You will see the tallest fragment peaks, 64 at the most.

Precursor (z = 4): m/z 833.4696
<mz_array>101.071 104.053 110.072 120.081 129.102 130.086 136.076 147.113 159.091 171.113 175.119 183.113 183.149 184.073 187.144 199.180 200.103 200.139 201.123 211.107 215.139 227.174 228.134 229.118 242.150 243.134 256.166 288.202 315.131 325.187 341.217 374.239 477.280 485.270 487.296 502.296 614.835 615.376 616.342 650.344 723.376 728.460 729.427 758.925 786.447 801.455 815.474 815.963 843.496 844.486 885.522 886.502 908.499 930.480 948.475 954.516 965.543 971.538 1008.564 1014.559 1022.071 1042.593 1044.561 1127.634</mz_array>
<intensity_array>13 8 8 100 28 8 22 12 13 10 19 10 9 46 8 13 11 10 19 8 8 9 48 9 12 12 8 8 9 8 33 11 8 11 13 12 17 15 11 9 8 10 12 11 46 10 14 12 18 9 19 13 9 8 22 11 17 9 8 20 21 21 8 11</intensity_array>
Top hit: INILGKDNIIIDHGIWLNFVAQDLLQNIK
Estimated confidence: 99%
Modifications: none
Molecular formula: C154H248N40O42
Bonds covered: 14 of 28
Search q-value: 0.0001
Protein match: Pentafunctional AROM polypeptide (aro-1, Q8X071)
Organism: Neurospora crassa
Measured neutral mass: 3329.849 Da
Assigned peaks: 101.071 is imm. Q, 110.072 is imm. H, 120.081 is imm. F, 129.102 is y1-H2O, 130.086 is y1-NH3, 147.113 is y1, 159.091 is imm. W, 171.113 is internal LG, 199.180 is internal IL-CO, 200.103 is internal AQ, 200.139 is a2, 201.123 is internal ID-CO, 211.107 is b2-NH3, 227.174 is internal IL, 228.134 is b2, 229.118 is internal ID, 242.150 is internal LQ, 315.131 is internal AQD, 341.217 is b3, 374.239 is y3, 477.280 is y8-H2O(2+), 485.270 is y4-NH3, 502.296 is y4, 615.376 is y5, 728.460 is y6, 758.925 is b14(2+), 815.474 is b15(2+), 843.496 is y7, 908.499 is b16(2+), 954.516 is y8-NH3, 971.538 is y8, 1022.071 is b18(2+), 1042.593 is y9

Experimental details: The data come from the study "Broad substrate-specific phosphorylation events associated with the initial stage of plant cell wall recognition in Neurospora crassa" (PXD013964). The sample analysed here came from Neurospora crassa. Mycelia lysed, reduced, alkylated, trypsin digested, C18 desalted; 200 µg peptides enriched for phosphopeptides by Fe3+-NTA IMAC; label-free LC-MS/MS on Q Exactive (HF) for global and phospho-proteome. Sample details: strain: FGSC 2489; genotype: wild type; medium: Vogel's salts, pre-grown on 2% sucrose; treatment: glucomannodextrins; dose: 2 mM; time: 2 minute. Peptides were produced with trypsin as the protease.